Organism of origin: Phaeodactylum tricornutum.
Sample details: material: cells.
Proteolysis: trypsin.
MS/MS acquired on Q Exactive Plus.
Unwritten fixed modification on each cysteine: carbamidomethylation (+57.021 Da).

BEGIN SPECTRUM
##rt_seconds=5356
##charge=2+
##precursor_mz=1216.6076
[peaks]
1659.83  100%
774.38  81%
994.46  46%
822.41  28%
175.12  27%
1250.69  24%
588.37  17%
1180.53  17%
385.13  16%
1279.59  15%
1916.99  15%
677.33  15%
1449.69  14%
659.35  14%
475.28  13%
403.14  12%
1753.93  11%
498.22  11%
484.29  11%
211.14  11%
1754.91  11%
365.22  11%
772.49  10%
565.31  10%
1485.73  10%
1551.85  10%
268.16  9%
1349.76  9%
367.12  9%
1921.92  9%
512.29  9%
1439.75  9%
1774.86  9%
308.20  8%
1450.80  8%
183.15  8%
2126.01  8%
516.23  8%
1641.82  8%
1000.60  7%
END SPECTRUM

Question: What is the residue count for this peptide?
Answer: The peptide is 23 residues long.

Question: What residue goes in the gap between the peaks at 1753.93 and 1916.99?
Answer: Gap 163.06: tyrosine (Y), residue mass 163.06.

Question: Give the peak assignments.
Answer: 475.28 (y5); 588.37 (y6); 772.49 (y8); 1000.60 (y10); 1250.69 (y12); 1349.76 (y13); 1450.80 (y14); 1551.85 (y15); 1753.93 (y17); 1916.99 (y18); 403.14 (b4); 516.23 (b5); 385.13 (b4-H2O); 498.22 (b5-H2O)

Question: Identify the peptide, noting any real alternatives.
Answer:
1) EGSEIYSDTTVSYLDAILGASIK | 99%

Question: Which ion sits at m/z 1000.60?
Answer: The signal at m/z 1000.60 is annotated y10: the last 10 residues (LDAILGASIK), charge 1+.

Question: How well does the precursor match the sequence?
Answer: Theoretical m/z 1216.6076; mass error 0.0 ppm.